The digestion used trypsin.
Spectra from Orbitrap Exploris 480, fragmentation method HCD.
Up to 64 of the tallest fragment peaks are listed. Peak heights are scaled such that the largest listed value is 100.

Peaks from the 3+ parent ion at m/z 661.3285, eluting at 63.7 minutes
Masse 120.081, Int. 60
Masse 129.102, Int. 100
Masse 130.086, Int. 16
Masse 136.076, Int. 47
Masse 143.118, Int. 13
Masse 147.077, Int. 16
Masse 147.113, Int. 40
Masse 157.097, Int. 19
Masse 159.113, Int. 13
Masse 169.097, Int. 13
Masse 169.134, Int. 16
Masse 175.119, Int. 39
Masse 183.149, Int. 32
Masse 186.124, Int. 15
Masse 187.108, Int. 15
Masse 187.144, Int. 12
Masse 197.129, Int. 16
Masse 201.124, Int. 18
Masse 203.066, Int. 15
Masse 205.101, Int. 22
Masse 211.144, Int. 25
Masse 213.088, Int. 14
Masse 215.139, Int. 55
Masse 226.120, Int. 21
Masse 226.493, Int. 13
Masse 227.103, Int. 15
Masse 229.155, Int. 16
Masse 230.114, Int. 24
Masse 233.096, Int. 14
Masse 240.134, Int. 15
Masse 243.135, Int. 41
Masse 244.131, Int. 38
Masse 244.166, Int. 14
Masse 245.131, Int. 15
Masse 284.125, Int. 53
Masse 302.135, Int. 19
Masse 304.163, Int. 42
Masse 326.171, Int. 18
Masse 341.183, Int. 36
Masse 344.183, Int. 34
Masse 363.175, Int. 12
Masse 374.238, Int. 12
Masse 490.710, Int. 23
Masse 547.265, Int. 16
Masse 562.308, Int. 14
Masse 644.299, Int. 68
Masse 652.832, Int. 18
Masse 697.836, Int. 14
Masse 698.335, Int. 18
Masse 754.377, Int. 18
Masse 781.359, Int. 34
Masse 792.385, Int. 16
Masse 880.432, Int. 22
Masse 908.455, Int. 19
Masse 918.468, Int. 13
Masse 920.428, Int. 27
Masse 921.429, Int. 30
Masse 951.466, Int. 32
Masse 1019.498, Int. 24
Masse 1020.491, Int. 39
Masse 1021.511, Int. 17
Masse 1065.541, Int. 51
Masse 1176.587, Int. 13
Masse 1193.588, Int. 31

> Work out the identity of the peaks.
175.119 y(1) | 304.163 y(2) | 644.299 y(5) | 781.359 y(6) | 880.432 y(7) | 951.466 y(8) | 697.836 y(13)²⁺ | 754.377 y(14)²⁺ | 243.135 b(2) | 344.183 b(3) | 326.171 b(3)-H2O | 215.139 a(2) | 698.335 y(13)²⁺ 13C

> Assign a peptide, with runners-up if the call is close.
  LETMLGDTGIAVHPQDER (99%)